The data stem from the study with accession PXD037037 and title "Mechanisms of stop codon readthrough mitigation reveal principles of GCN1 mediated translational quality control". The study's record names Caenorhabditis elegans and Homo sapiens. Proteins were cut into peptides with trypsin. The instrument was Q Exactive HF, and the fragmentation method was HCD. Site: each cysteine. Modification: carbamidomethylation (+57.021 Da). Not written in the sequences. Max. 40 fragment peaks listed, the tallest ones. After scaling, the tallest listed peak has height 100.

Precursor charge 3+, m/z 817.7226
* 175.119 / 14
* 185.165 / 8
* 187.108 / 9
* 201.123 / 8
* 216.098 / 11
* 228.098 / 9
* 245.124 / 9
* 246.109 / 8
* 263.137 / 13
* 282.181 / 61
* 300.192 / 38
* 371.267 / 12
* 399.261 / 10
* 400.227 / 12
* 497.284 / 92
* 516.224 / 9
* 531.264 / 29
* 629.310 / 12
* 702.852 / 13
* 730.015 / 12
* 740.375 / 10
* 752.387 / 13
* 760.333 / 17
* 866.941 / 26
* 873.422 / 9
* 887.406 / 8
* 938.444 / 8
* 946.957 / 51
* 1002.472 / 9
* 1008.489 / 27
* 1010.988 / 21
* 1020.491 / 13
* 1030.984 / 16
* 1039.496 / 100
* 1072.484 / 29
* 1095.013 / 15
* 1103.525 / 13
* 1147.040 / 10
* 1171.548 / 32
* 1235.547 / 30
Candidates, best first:
1. TGSQGQCTQVRVEFINDQNNR, probability 99%
Modified residues: only the fixed ones
Monoisotopic mass: 2450.1357 Da
Precursor error: +4.2 ppm
Matched intensity: 48%
Bond coverage: 13 of 20
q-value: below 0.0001
Protein match: Small ribosomal subunit protein eS28 (rps-28, Q95Y04)
Order taken from the database: T1-G2, T8-Q9, R11-E13, N16-D17, Q18-N20
Assigned peaks: {"175.119": "y1", "216.098": "SQ internal", "228.098": "b3-H2O", "246.109": "b3", "531.264": "y4", "702.852": "y11²⁺", "752.387": "y12²⁺", "760.333": "y6", "866.941": "y14²⁺", "873.422": "y7", "938.444": "y15-NH3²⁺", "946.957": "y15²⁺", "1002.472": "y8-H2O", "1010.988": "y16²⁺", "1020.491": "y8", "1030.984": "y17-NH3²⁺", "1039.496": "y17²⁺", "1095.013": "y18-NH3²⁺", "1103.525": "y18²⁺", "1147.040": "y19²⁺"}
Apparently also in the isolation window: VSLVYGQM(+15.99)NEPPGAR (2+, m/z 817.41): b2 187.108, b3 300.192, b4 399.261, y5 497.284, y8 887.406, b9 1008.489, y10 1072.484, y11 1235.547